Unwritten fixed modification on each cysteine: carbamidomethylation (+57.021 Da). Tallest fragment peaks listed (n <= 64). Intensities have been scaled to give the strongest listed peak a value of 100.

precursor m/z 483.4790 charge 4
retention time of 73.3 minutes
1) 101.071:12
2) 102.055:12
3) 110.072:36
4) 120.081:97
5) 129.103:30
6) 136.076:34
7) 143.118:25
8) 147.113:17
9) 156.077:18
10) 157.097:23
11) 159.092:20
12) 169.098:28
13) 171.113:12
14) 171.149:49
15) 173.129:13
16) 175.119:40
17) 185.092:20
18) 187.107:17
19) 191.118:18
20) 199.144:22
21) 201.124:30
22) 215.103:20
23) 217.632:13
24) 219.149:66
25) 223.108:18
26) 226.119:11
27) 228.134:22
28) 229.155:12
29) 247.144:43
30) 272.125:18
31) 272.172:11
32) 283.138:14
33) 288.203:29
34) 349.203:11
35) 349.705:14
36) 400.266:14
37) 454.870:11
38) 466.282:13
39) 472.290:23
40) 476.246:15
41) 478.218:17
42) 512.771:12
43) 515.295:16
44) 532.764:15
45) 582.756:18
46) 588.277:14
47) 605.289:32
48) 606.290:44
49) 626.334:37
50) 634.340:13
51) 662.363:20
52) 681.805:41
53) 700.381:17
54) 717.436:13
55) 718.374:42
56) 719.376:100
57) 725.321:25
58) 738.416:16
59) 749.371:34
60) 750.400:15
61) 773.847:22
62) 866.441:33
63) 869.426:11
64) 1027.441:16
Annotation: {"y1": 175.12, "y8": 1027.44, "y9^2": 582.76, "y11^2": 681.81, "y11^3": 454.87, "y12^2": 725.32, "y13^2": 773.85, "b2": 215.10, "b3": 272.13, "a2": 187.11, "imm H": 110.07, "imm F": 120.08, "imm Y": 136.08}
Hits:
  VN[Deamidated]GLPSPTHSAHCSFYR [0.98]
Mods: deamidation on N2
Monoisotopic mass: 1929.8792 Da
Precursor error: +4.0 ppm
Backbone bonds with an ion: 8 of 16
From protein: Serine/threonine-protein kinase DCLK1 (DCLK1, O15075)
Residues: 27-43
Species: Homo sapiens
Order not fixed by the main ion series: V1-N2, P7-T8, S10-Y16

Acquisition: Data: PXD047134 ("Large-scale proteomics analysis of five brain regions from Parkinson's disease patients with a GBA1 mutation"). The material is from Homo sapiens. The protease here was trypsin. Fragment spectra were generated by HCD and measured on Q Exactive HF.